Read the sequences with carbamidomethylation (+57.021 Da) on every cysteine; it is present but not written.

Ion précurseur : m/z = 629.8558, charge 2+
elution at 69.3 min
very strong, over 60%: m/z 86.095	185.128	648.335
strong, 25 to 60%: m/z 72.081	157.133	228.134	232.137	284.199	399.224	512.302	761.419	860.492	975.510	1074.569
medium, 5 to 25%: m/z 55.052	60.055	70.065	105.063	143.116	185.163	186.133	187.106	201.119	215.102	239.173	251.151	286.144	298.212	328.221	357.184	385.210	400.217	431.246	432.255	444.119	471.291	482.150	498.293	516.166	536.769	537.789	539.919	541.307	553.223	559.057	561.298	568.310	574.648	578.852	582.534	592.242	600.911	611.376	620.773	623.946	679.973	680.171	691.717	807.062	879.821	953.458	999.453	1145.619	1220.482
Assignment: IAVDVLSESIGR
Estimated probability: 99%
Formula: C54H95N15O19
Calculated monoisotopic mass: 1257.6929 Da
Precursor mass error: +3.3 ppm
Matched intensity: 55%
Bonds covered: 9 of 11
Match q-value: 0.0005
Source protein: Amidohydrolase (abgB, I3R4L9)
Residues: 410-421
Taxon: Haloferax mediterranei
Labelled peaks: 72.081 -> V immonium; 86.095 -> L/I immonium; 157.133 -> a2; 185.128 -> b2; 186.133 -> b2 isotope; 187.106 -> internal-VD-CO; 215.102 -> internal-VD; 232.137 -> y2; 284.199 -> b3; 385.210 -> internal-AVDV; 399.224 -> b4; 432.255 -> y4; 498.293 -> b5; 537.789 -> y10 2+; 561.298 -> y5; 611.376 -> b6; 648.335 -> y6; 761.419 -> y7; 860.492 -> y8; 975.510 -> y9; 1074.569 -> y10; 1145.619 -> y11

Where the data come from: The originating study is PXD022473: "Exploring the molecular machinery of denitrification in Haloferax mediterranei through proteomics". The specimen is from Haloferax mediterranei ATCC 33500. Conditions of this sample: strain: R-4 (ATCC 33500); material: membrane fraction (detergent micelles); genotype: wild type; treatment: anaerobic with 50 mM nitrate (denitrifying); time: 6 days anaerobic incubation; medium: 20% salt water with 0.5% yeast extract; extract: Triton X-100 solubilised membrane proteins; method: reversed-phase peptide LC, positive ESI QTOF, Auto MS/MS. Protease used: trypsin. Fragmentation by CID.